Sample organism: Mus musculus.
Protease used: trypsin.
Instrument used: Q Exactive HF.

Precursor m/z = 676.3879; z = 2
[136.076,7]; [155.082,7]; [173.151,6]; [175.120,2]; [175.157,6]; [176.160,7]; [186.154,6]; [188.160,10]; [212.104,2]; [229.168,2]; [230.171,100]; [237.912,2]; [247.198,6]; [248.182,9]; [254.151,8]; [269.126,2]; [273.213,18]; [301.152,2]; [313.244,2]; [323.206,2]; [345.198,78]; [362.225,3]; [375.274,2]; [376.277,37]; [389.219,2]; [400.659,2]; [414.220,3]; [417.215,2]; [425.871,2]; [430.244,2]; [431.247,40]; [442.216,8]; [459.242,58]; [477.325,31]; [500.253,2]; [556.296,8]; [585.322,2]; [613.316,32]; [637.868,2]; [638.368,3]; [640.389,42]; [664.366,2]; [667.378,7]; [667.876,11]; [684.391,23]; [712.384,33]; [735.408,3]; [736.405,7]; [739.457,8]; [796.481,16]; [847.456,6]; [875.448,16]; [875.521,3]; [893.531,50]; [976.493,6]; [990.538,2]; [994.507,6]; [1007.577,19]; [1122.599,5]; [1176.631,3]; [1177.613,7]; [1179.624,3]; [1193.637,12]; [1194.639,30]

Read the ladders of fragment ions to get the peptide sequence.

In neutral form, the 2+ precursor at m/z 676.3879 has a mass of 1350.761 Da.

The y series goes from the C-terminus, and its starting value is water plus a proton (19.018):
y1 376.277: +357.259 = K(+229.16)
y2 477.325: +101.048 = T
y3 640.389: +163.064 = Y
y4 739.457: +99.068 = V
y5 796.481: +57.024 = G
y6 893.531: +97.050 = P
y7 1007.577: +114.046 = N
Intact peptide (MH+) less the final y ion: 344.19 = D with the terminal +229.16

In the b series, reading runs from the N-terminus and begins at a proton (1.007):
b1 345.198: +344.191 = D with the terminal +229.16
b2 459.242: +114.044 = N
b3 556.296: +97.054 = P
b4 613.316: +57.020 = G
b5 712.384: +99.068 = V
b6 875.448: +163.064 = Y
b7 976.493: +101.045 = T
Gap from the last b ion to MH+ - H2O: 357.26 = K(+229.16)

The match is the peptide (tmt)-DNPGVYTK(tmt). Its calculated mass is 1350.755 Da.

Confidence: confident
Fragment assignments: {"imm(Y)": 136.08, "internal PG": 155.08, "internal NP": 212.10, "intact tag": 230.17, "internal PGV": 254.15, "internal NPG": 269.13, "b1+": 345.20, "y1+": 376.28, "internal PGVY": 417.22, "a2+": 431.25, "b2-NH3+": 442.22, "b2+": 459.24, "y2+": 477.33, "b3+": 556.30, "a4+": 585.32, "b4+": 613.32, "y3+": 640.39, "prec-H2O++": 667.38, "prec-NH3++": 667.88, "a5+": 684.39, "b5+": 712.38, "y4+": 739.46, "y5+": 796.48, "a6+": 847.46, "b6+": 875.45, "y6-H2O+": 875.52, "y6+": 893.53, "b7+": 976.49, "y7+": 1007.58}